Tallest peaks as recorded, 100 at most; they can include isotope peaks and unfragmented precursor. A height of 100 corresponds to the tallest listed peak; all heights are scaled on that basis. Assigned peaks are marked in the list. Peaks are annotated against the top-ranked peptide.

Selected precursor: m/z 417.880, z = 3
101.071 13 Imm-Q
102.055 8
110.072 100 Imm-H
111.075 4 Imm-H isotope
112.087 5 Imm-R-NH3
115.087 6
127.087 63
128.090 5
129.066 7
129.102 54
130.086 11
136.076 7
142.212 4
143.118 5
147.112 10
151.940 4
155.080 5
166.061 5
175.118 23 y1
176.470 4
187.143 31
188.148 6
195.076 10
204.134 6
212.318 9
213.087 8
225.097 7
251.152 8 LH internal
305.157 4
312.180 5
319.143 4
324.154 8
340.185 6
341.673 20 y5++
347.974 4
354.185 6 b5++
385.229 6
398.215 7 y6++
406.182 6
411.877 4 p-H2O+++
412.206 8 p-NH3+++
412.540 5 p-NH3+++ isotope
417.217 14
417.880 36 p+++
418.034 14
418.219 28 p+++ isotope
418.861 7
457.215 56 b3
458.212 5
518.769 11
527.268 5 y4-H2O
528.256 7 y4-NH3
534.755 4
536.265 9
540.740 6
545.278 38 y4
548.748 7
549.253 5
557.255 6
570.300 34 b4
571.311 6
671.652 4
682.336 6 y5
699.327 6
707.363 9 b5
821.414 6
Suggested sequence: RQD(+57.02)LHQQNR - 25%; else (+57.02)-RQDLHQQNR - 25%; else none of these - 50%
Localization is not certain.
Neutral mass: 1250.618 Da

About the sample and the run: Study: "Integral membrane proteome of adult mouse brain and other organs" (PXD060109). The sample derives from Mus musculus. The sample: genotype: wild type; material: bladder; extract: integral membrane fraction (carbonate-extracted); time: adult. enzyme=trypsin.